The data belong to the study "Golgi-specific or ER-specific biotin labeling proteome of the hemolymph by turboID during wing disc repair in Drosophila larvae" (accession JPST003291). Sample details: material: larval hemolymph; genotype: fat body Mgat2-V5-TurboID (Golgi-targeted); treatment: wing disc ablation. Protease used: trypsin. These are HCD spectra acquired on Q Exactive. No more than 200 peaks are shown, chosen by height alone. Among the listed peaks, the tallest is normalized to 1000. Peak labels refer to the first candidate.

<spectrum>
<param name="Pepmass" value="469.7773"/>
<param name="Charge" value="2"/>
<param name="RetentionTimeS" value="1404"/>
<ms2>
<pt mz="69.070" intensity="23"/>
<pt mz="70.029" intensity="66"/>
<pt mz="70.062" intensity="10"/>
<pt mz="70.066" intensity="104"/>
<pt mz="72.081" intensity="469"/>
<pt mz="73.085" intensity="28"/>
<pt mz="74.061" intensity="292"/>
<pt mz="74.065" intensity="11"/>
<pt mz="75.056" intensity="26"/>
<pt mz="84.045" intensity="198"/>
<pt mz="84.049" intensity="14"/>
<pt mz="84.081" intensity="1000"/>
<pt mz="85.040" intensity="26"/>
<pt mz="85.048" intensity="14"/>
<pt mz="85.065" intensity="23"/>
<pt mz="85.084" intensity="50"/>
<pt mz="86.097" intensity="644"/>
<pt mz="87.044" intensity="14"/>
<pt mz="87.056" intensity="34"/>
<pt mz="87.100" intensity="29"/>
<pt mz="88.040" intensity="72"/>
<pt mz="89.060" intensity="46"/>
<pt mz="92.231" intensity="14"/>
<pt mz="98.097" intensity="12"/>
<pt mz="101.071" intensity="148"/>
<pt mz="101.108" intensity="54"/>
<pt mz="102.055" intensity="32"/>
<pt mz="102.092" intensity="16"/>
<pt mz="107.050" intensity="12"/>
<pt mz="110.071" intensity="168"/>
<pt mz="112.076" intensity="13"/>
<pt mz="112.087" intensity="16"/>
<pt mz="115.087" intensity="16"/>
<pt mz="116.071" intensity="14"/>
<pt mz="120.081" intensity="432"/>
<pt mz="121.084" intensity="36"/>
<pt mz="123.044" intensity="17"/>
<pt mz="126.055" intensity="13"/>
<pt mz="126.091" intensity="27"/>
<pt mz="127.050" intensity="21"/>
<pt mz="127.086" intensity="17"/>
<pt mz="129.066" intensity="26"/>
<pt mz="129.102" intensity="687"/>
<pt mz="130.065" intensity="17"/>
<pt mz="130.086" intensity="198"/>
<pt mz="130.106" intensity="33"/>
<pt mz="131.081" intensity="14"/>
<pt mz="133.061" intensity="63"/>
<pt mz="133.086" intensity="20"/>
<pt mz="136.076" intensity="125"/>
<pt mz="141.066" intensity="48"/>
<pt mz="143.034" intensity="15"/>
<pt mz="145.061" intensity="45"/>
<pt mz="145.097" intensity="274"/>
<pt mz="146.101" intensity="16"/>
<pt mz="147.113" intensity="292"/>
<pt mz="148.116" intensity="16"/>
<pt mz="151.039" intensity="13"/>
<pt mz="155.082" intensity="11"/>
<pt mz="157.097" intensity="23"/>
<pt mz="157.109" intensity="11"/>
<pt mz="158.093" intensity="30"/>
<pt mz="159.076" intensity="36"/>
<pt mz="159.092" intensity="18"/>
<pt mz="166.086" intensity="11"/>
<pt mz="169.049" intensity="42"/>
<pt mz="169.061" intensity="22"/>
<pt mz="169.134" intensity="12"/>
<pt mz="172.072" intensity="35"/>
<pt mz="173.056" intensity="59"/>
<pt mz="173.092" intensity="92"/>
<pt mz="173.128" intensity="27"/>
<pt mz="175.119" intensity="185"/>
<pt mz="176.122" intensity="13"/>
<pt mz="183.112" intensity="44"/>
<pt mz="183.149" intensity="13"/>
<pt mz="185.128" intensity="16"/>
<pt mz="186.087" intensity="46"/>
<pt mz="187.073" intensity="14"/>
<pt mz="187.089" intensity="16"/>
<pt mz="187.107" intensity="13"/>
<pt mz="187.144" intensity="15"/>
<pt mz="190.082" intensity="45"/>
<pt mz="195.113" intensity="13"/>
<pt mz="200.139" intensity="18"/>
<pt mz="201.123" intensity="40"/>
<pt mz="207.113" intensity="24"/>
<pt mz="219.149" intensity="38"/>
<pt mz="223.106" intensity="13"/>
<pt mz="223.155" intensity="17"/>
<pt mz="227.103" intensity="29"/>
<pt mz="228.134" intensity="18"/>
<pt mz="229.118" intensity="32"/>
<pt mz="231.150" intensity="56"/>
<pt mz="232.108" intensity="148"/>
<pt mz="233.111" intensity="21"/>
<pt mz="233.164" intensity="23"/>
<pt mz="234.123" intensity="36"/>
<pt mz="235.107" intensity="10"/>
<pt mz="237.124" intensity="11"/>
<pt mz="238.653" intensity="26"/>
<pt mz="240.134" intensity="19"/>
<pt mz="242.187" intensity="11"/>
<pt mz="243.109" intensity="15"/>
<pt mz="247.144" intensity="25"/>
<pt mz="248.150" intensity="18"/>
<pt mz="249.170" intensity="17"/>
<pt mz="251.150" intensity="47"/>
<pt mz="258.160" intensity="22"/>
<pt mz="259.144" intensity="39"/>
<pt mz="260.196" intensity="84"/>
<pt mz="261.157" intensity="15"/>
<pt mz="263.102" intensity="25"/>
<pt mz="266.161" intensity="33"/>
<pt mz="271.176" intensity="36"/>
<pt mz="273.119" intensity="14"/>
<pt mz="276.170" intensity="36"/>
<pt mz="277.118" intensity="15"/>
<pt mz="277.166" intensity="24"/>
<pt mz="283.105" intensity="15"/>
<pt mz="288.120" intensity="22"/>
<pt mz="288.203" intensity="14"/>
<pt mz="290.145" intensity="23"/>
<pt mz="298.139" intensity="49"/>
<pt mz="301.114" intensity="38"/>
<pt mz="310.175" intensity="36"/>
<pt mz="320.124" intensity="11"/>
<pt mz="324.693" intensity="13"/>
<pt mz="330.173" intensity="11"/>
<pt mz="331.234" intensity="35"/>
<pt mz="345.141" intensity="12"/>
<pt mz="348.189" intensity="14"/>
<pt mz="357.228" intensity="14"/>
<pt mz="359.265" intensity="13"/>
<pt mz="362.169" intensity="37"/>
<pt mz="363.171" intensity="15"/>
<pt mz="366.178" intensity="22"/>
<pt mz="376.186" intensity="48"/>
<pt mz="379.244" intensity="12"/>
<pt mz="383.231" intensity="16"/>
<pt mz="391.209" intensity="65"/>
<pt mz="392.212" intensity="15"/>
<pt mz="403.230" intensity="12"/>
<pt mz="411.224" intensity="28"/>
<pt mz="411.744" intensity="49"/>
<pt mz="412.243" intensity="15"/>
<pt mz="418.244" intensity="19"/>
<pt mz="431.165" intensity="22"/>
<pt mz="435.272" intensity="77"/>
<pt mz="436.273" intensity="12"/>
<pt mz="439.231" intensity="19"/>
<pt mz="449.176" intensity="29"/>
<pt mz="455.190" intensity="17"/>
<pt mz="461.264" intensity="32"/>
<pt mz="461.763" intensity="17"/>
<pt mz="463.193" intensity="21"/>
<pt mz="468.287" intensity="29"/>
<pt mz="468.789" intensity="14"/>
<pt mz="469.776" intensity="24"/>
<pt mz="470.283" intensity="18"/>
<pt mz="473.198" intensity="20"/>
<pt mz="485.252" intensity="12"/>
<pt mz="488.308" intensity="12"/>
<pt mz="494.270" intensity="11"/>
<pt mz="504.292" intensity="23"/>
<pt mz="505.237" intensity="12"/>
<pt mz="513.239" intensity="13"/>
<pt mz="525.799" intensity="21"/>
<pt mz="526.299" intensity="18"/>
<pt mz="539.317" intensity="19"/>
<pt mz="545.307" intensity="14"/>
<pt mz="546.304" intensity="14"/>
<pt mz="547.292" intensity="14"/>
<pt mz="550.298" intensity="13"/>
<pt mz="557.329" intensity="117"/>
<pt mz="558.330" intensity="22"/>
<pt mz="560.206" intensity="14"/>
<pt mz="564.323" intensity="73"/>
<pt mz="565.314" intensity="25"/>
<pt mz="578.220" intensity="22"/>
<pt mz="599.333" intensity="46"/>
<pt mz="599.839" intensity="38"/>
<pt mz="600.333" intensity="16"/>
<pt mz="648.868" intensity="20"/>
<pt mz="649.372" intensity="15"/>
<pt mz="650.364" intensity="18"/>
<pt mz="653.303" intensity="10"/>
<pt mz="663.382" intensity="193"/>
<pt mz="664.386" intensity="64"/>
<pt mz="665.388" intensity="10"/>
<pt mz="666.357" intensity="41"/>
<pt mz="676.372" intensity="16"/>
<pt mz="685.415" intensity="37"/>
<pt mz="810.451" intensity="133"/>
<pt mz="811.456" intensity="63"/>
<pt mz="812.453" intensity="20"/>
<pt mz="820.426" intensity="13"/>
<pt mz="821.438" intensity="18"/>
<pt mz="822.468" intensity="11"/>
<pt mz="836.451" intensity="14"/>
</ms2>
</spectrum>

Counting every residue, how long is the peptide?
Length: 7 residues.

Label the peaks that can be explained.
- 175.12: y1 +R
- 288.20: y2 +I
- 435.27: y3 +F
- 663.38: y5 +VE
- 810.45: y6 +F
- 276.17: b2 +KF
- 157.11: y1-H2O
- 158.09: y1-NH3
- 271.18: y2-NH3
- 418.24: y3-NH3
- 546.30: y4-H2O
- 547.29: y4-NH3
- 258.16: b2-H2O
- 259.14: b2-NH3
- 357.23: b3-H2O
- 101.11: a1
- 461.26: parent-NH3^2+
- 469.78: parent^2+
- 376.19: internal-FVE
- 72.08: Imm-V
- 84.05: Imm-E-H2O
- 84.08: Imm-K-NH3
- 86.10: Imm-L/I
- 102.06: Imm-E
- 112.09: Imm-R-NH3
- 120.08: Imm-F
- 73.09: Imm-V iso1
- 87.10: Imm-L/I iso1
- 121.08: Imm-F iso1
- 176.12: y1 iso1
- 436.27: y3 iso1
- 461.76: parent-NH3^2+ iso1
- 470.28: parent^2+ iso1
- 664.39: y5 iso1
- 665.39: y5 iso2
- 811.46: y6 iso1
- 812.45: y6 iso2

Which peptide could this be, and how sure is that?
KFVEFIR - firm, 99%

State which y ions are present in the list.
y1, y2, y3, y5 and y6.

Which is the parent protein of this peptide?
Apolipophorins (apolpp, Q9V496), residues 323 to 329 (other genes whose proteins hold it: 1).